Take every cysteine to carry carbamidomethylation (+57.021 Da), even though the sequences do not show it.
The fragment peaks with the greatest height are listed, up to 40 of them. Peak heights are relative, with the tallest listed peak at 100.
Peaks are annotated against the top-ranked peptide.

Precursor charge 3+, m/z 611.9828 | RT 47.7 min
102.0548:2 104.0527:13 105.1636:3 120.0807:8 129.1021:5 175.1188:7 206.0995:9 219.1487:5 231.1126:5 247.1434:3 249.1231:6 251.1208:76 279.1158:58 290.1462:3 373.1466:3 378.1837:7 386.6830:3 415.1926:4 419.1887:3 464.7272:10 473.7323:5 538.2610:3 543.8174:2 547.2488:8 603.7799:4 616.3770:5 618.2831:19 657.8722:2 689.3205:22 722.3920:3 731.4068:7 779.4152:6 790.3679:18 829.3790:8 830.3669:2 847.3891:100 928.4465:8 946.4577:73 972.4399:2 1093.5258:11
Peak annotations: 616.3770 is y6, 731.4068 is y7, 543.8174 is y10^2, 657.8722 is y12^2, 722.3920 is y13^2, 779.4152 is y14^2, 129.1021 is y1-H2O, 373.1466 is b3-H2O, 972.4399 is b8-H2O, 102.0548 is a1, 249.1231 is a2, 120.0807 is imm F
Possible identities:
1) EFNEEVKNIDGAVNKK, probability 90%
Modifications: none
Calculated mass: 1832.9268 Da
Precursor mass error: -0.1 ppm
Intensity explained: 9%
Backbone bonds with an ion: 6 of 15
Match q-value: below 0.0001
Measured neutral mass: 1832.927 Da
Another precursor seems to contribute: MFVGTAAQEDR, 2+, precursor 612.79. Ions: 175.1188 is y1, 279.1158 is b2, 290.1462 is y2, 378.1837 is b3, 419.1887 is y3, 547.2488 is y4, 618.2831 is y5, 689.3205 is y6, 790.3679 is y7, 847.3891 is y8, 946.4577 is y9, 1093.5258 is y10

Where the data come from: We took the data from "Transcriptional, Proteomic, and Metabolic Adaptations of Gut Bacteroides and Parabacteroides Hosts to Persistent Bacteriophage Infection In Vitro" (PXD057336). For digestion, trypsin was used. Setup: Orbitrap Exploris 480, HCD.